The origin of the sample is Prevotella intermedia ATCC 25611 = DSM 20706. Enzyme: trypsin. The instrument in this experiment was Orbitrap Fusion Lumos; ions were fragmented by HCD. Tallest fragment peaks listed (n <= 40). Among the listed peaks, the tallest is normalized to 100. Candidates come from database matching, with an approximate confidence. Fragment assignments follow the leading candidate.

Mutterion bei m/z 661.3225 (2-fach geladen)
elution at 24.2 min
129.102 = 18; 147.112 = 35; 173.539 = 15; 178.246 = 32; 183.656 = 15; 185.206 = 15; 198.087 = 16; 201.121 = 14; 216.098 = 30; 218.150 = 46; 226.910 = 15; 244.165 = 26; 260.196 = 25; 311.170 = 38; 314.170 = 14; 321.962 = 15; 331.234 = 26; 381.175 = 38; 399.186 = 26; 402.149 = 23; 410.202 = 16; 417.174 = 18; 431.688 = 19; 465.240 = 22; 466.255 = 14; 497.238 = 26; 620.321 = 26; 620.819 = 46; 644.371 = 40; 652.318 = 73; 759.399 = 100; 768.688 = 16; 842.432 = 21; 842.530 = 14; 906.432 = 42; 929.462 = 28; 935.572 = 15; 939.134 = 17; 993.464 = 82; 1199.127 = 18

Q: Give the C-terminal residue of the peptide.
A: Residue: lysine (K).

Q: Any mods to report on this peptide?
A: Yes, report oxidation on M5.

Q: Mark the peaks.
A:
| m/z | ion |
|---|---|
| 129.102 | y1-18 |
| 147.112 | y1 |
| 198.087 | b2-18 |
| 201.121 | y2-17 |
| 216.098 | b2 |
| 218.150 | y2 |
| 311.170 | b3-18 |
| 331.234 | y3 |
| 399.186 | b4-17 |
| 465.240 | y9-64^2 |
| 497.238 | y9^2 |
| 644.371 | y6 |
| 652.318 | parent-18^2 |
| 759.399 | y7 |
| 842.432 | y8-64 |
| 906.432 | y8 |
| 929.462 | y9-64 |
| 993.464 | y9 |

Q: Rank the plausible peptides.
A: QSLSM(+15.99)DGQQIAK
Reliability: secure

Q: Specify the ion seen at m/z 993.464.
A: The identity of the m/z 993.464 peak is y9: the last 9 residues (SMDGQQIAK), charge 1+.